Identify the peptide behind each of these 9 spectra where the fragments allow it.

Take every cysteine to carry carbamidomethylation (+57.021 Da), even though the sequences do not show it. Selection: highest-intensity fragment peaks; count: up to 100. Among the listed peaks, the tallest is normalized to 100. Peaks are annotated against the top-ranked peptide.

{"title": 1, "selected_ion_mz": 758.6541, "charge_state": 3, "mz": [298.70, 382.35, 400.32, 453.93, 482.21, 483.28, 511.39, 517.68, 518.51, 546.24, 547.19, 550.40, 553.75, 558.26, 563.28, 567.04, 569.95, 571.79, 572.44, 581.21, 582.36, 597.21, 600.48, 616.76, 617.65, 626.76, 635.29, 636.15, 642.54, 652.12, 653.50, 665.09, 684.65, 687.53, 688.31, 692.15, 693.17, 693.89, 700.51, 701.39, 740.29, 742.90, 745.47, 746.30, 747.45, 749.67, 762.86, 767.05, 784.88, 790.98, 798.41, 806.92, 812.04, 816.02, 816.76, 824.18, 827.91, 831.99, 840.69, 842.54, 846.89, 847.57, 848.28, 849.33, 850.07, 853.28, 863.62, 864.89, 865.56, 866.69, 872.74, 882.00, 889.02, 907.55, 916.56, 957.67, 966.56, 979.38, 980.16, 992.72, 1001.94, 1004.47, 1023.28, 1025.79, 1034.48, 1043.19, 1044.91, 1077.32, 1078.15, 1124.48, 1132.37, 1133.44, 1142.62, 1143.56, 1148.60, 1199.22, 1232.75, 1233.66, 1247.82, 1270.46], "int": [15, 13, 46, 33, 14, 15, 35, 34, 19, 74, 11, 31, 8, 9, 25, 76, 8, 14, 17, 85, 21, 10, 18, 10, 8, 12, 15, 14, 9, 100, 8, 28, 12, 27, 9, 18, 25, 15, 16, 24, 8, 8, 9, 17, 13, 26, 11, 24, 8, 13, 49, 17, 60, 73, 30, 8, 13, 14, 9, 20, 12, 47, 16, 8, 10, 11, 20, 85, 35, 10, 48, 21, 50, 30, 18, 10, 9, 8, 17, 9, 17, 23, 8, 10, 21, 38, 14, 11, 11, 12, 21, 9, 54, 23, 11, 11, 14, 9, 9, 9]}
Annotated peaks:
* 400.32 = y3
* 483.28 = y4-H3PO4
* 517.68 = y11-H3PO4 2+
* 546.24 = b5
* 547.19 = b5 iso1
* 567.04 = y11 2+
* 571.79 = b11 2+
* 581.21 = y4
* 582.36 = y4 iso1
* 600.48 = b12 2+
* 652.12 = y5
* 762.86 = b17-H3PO4 2+
* 798.41 = b18-H3PO4 2+
* 812.04 = b17 2+
* 816.02 = y17-H3PO4 2+ or y16 2+
* 847.57 = b18 2+
* 864.89 = y17 2+
* 889.02 = b19-H3PO4 2+
* 1004.47 = y9
* 1132.37 = y11
* 1133.44 = y11 iso1
* 1142.62 = b11
* 1143.56 = b11 iso1
* 1270.46 = b13
Candidates: {"LADM(ox)VPEGDVVGAGS(ph)GAAT(ph)PQR": 0.99}
Precursor error: -1.4 ppm
Bonds covered: 7 of 21
Neutral mass: 2272.940 Da

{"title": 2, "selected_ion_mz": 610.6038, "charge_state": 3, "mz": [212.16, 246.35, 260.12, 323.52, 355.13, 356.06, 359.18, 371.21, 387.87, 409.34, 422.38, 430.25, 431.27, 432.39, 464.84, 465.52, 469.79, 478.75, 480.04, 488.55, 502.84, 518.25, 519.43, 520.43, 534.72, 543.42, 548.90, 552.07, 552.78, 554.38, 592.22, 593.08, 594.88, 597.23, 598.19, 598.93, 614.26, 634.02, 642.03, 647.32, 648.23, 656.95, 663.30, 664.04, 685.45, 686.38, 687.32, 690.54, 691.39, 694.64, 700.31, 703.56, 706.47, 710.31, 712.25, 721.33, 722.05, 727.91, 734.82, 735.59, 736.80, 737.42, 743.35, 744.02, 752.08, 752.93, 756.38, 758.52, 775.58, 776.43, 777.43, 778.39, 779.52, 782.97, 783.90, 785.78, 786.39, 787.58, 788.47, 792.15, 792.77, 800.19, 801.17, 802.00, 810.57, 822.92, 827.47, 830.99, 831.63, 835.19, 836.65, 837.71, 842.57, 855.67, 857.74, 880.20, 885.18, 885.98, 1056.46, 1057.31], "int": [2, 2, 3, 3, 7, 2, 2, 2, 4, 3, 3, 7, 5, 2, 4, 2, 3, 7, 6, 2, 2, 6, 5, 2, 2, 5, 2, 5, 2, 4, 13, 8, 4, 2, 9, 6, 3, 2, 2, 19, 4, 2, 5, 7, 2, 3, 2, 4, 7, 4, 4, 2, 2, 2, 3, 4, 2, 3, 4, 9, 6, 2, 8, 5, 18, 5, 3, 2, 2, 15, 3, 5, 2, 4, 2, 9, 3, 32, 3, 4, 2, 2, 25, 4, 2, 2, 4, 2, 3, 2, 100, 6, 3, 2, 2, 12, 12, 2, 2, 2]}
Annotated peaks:
* 260.12 = y2
* 422.38 = b8-H3PO4 2+
* 478.75 = b9-H3PO4 2+
* 518.25 = y4
* 543.42 = b10-H3PO4 2+
* 592.22 = b10 2+
* 598.19 = y9-H2O 2+ or y9-NH3 2+
* 647.32 = y5
* 648.23 = y5 iso1
* 743.35 = y11 2+
* 752.08 = y12-H3PO4 2+
* 776.43 = y6
* 777.43 = y6 iso1
* 785.78 = b13 2+
* 787.58 = y13-H3PO4 2+
* 801.17 = y12 2+
* 836.65 = y13 2+
* 880.20 = y14 2+
* 1056.46 = y8
Candidates: {"ASADCLRS(ph)LEEEELK": 0.99}
Precursor error: -1.0 ppm
Bonds covered: 9 of 14
Neutral mass: 1828.790 Da

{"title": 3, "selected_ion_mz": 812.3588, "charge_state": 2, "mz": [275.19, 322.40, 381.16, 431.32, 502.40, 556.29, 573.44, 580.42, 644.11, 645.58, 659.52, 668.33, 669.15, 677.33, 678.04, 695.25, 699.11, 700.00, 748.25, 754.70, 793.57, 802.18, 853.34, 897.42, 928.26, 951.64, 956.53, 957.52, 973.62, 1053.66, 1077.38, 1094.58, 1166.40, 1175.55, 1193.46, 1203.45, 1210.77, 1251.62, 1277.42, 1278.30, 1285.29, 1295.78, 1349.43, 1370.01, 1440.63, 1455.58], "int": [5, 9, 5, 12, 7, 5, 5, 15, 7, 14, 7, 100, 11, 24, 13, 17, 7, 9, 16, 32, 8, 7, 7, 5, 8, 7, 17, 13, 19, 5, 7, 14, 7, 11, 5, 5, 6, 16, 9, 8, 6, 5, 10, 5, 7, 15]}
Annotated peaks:
* 431.32 = y5
* 502.40 = y6
* 556.29 = y7-NH3
* 573.44 = y7
* 668.33 = b7
* 669.15 = b7 iso1
* 677.33 = y17-H3PO4 2+
* 678.04 = y16 2+
* 754.70 = b9-H3PO4
* 956.53 = y12
* 957.52 = y12 iso1
* 1094.58 = a13
* 1166.40 = b15-H3PO4
* 1175.55 = b14-H2O
* 1210.77 = y14
Candidates: {"TAPSGSS(ph)PSGAAAAAAGGR": 0.65, "TAPSGS(ph)SPSGAAAAAAGGR": 0.15, "TAPS(ph)GSSPSGAAAAAAGGR": 0.15}
Neutral mass: 1622.703 Da

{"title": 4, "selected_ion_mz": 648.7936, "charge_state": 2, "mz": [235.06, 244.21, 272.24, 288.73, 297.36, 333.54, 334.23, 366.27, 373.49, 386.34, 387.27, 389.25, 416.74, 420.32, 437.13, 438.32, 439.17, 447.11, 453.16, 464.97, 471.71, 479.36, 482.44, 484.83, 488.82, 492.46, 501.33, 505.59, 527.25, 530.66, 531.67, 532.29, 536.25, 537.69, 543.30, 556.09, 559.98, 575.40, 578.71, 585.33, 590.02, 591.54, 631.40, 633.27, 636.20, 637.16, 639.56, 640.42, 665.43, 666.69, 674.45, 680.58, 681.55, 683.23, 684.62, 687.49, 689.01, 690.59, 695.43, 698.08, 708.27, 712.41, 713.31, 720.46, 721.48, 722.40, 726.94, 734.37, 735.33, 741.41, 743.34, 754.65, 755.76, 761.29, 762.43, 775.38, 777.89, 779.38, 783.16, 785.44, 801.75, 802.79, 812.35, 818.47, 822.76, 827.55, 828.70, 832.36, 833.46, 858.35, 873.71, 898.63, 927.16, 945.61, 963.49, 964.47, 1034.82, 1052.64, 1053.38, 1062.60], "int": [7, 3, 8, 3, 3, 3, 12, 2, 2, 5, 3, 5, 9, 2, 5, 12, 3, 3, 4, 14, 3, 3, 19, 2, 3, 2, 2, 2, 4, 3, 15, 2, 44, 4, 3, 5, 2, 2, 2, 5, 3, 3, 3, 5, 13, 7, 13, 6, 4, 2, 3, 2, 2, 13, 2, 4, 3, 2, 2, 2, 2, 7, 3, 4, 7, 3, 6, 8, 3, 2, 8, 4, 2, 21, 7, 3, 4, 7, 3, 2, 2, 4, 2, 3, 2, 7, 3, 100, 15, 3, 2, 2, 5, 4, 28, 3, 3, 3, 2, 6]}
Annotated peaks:
* 235.06 = b2
* 272.24 = y2
* 334.23 = b3
* 416.74 = y7 2+
* 438.32 = y4-H3PO4
* 464.97 = b4
* 482.44 = y8 2+
* 531.67 = y9 2+
* 536.25 = y4
* 633.27 = b6
* 639.56 = prec-H2O 2+
* 734.37 = y7-H3PO4
* 743.34 = b7-H2O
* 761.29 = b7
* 762.43 = b7 iso1
* 832.36 = y7
* 833.46 = y7 iso1
* 858.35 = b8
* 963.49 = y8
Candidates: {"SFVMPAQPS(ph)PR": 0.99}
Precursor error: -0.5 ppm
Bonds covered: 7 of 10
Neutral mass: 1295.573 Da

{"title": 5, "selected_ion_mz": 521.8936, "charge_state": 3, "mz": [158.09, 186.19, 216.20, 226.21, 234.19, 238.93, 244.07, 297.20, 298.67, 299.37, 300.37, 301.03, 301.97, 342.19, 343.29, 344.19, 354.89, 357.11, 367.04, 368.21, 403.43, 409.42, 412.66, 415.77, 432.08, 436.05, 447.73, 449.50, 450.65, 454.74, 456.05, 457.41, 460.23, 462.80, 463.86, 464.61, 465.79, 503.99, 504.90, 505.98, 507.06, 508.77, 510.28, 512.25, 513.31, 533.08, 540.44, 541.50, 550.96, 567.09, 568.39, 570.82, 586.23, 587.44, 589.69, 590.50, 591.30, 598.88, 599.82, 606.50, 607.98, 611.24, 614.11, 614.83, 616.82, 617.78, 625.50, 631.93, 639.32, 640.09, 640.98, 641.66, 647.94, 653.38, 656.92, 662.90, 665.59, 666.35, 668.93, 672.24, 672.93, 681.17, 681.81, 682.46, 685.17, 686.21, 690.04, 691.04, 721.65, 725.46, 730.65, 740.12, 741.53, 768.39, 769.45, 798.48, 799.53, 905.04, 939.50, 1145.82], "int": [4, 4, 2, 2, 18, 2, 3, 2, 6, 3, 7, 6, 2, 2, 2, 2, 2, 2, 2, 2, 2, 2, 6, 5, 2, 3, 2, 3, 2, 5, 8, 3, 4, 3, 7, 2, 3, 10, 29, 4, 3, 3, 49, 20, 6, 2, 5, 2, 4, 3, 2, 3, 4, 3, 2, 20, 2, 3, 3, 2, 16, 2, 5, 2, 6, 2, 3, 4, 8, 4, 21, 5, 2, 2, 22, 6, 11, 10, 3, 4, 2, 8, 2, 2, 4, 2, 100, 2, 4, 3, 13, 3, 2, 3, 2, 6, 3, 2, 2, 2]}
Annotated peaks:
* 158.09 = a2
* 186.19 = b2
* 234.19 = y2
* 512.25 = y4
* 513.31 = y4 iso1
* 590.50 = y10-H3PO4 2+
* 611.24 = b6-H3PO4
* 616.82 = b11-H3PO4 2+
* 639.32 = y10 2+
* 640.98 = y11-H3PO4 2+
* 656.92 = b11-H2O 2+
* 665.59 = b11 2+
* 690.04 = y11 2+
* 725.46 = y12 2+
Candidates: {"NATVS(ph)RDDLYDSK": 0.95}
Precursor error: -1.5 ppm
Bonds covered: 5 of 12
Neutral mass: 1562.659 Da

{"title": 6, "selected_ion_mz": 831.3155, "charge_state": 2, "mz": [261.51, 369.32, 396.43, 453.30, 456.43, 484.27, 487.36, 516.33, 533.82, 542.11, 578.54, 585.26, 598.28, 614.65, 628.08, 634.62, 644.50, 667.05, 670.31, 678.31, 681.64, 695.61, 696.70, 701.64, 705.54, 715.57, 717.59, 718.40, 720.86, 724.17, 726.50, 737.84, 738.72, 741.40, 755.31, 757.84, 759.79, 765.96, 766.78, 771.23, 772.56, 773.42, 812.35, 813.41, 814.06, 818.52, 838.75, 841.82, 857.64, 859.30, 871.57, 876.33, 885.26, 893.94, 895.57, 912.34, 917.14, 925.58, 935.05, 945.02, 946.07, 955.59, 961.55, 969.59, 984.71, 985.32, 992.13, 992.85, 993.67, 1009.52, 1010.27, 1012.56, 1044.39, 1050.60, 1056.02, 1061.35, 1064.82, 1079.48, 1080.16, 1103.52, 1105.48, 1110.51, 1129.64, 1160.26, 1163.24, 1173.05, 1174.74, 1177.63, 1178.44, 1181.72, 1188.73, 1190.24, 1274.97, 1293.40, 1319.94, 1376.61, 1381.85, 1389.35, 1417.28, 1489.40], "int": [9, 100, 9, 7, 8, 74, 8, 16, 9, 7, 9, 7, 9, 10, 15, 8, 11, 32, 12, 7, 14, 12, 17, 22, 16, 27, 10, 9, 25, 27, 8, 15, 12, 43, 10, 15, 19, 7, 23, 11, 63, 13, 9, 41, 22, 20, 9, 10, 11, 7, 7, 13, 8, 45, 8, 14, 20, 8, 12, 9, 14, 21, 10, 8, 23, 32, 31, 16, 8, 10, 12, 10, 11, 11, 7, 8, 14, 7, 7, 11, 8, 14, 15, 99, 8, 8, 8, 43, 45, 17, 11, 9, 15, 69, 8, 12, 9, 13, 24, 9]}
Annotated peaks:
* 369.32 = y3
* 484.27 = y4
* 670.31 = y6
* 678.31 = y13-H3PO4 2+
* 771.23 = b7-NH3
* 961.55 = y9
* 992.13 = b9
* 1061.35 = b10-H2O
* 1079.48 = b10
* 1110.51 = y10-H2O
* 1160.26 = b11-H2O
* 1178.44 = b11
* 1188.73 = y12-H3PO4
* 1293.40 = b12
Candidates: {"(pyro)-QPS(ph)ASS(ph)SGFSVDPPR": 0.40, "(pyro)-QPSAS(ph)S(ph)SGFSVDPPR": 0.35, "(pyro)-QPS(ph)AS(ph)SSGFSVDPPR": 0.10, "(pyro)-QPSAS(ph)SS(ph)GFSVDPPR": 0.05}
Neutral mass: 1660.616 Da

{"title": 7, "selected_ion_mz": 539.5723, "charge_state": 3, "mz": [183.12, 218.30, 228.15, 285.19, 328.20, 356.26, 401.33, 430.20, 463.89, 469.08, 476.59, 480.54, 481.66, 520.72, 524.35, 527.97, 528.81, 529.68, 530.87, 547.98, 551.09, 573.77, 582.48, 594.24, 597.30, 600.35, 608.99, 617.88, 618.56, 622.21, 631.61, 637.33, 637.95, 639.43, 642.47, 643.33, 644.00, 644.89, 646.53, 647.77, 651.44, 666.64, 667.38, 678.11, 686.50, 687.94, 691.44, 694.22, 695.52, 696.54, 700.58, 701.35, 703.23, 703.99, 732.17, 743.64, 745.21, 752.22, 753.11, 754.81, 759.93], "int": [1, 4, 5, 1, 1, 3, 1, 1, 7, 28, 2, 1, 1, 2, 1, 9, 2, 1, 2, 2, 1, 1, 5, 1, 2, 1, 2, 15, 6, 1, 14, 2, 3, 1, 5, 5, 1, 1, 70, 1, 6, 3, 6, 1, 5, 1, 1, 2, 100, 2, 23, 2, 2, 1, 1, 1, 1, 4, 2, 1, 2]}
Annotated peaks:
* 218.30 = y2
* 228.15 = b3
* 356.26 = b5
* 469.08 = y14-H3PO4 3+
* 617.88 = y12-H3PO4 2+
* 631.61 = y11 2+
* 646.53 = y13-H3PO4 2+
* 651.44 = b14-H3PO4 2+
* 695.52 = y13 2+
* 700.58 = b14 2+ or y6
* 752.22 = y14 2+
Candidates: {"GGLGAS(ph)VHSATEHDAK": 0.85, "GGLGASVHSAT(ph)EHDAK": 0.10, "GGLGASVHS(ph)ATEHDAK": 0.05}
Precursor error: -2.5 ppm
Bonds covered: 4 of 15
Neutral mass: 1615.695 Da

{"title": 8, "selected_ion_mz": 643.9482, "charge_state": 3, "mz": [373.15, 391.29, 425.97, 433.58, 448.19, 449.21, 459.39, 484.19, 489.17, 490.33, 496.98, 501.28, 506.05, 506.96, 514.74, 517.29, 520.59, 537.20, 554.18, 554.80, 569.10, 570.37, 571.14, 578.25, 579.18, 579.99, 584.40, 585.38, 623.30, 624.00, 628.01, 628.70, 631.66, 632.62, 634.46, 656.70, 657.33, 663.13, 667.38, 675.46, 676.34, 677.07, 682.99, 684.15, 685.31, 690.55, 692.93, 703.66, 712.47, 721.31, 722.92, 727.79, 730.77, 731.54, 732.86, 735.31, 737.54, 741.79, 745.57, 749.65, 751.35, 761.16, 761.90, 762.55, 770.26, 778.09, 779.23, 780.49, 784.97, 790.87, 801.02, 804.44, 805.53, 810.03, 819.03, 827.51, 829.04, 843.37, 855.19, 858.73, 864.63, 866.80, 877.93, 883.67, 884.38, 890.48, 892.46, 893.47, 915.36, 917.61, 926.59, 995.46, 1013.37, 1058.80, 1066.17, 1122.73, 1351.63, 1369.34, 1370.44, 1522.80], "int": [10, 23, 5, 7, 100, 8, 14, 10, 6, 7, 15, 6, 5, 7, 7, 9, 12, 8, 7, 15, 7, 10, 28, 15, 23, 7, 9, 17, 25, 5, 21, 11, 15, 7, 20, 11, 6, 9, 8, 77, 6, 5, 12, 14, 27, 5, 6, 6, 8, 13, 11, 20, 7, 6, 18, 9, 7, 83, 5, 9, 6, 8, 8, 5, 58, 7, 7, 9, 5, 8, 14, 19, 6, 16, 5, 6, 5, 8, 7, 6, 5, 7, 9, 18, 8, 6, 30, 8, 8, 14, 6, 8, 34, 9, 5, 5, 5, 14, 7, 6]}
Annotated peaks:
* 373.15 = y3-H2O
* 391.29 = y3
* 448.19 = y4
* 449.21 = y4 iso1
* 459.39 = y9 2+
* 554.80 = b11-H2O 2+
* 579.18 = b12-H3PO4 2+
* 623.30 = b8-H3PO4
* 628.70 = b12 2+
* 656.70 = b13 2+
* 675.46 = y7
* 676.34 = y7 iso1
* 684.15 = y13 2+
* 685.31 = b14 2+
* 692.93 = b15-H3PO4 2+
* 721.31 = b8
* 732.86 = y14 2+ or b15-H2O 2+
* 741.79 = b15 2+
* 770.26 = b16 2+
* 801.02 = y16-H2O 2+
* 804.44 = y8
* 805.53 = y8 iso1
* 810.03 = y16 2+ or b17-H2O 2+
* 819.03 = b17 2+
* 843.37 = b18-H3PO4 2+
* 883.67 = b18-H2O 2+
* 884.38 = b9
* 892.46 = b18 2+
* 915.36 = b10-H3PO4
* 917.61 = y9
* 1013.37 = b10
Candidates: {"SGS(ph)PGPGTYELEGGLGPM(ox)K": 0.80, "S(ph)GSPGPGTYELEGGLGPM(ox)K": 0.15}
Neutral mass: 1928.823 Da

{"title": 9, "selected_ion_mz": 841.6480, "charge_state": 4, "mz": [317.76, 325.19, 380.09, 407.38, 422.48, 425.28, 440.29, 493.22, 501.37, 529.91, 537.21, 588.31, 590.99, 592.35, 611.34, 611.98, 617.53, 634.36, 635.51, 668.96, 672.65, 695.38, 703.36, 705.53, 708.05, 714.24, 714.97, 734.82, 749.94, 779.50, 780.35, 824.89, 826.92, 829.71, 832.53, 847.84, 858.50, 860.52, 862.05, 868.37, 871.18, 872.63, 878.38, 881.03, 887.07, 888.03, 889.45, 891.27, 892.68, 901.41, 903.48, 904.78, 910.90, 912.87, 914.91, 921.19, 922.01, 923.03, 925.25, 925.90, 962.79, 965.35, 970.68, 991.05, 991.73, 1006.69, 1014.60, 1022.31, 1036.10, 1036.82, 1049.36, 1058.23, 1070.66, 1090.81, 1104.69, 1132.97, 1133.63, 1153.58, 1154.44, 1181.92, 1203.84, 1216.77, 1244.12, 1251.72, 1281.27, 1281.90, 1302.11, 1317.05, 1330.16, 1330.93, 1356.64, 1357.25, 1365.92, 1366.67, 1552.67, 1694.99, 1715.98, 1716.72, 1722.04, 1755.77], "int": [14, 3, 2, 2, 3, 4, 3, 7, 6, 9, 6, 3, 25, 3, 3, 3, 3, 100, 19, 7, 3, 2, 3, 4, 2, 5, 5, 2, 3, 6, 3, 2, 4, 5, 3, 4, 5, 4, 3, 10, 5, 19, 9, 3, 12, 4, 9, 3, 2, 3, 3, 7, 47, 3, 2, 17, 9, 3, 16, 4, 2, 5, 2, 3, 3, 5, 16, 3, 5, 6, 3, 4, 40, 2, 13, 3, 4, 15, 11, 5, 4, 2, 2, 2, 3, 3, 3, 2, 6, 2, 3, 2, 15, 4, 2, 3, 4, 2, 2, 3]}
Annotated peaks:
* 317.76 = y6 2+
* 440.29 = y4
* 493.22 = b6-H3PO4
* 529.91 = y12 2+
* 537.21 = y5
* 590.99 = b6
* 634.36 = y6
* 635.51 = y6 iso1
* 705.53 = y7
* 872.63 = b18-H3PO4 2+
* 1014.60 = b19 2+
* 1104.69 = b21-H3PO4 2+
* 1153.58 = b21 2+
* 1365.92 = b27 2+
Candidates: {"AAS(ph)IPAPPPPTAEDEGLFWDYGPAAGAPPPPAR": 0.85}
Precursor error: -0.6 ppm
Bonds covered: 7 of 32
Neutral mass: 3362.563 Da

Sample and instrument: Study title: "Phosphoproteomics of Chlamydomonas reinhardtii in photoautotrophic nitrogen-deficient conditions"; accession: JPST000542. Cleavage enzyme: trypsin. Tandem mass spectra were obtained on LTQ Orbitrap. Fragment masses are of low resolution, good to about 0.5 m/z.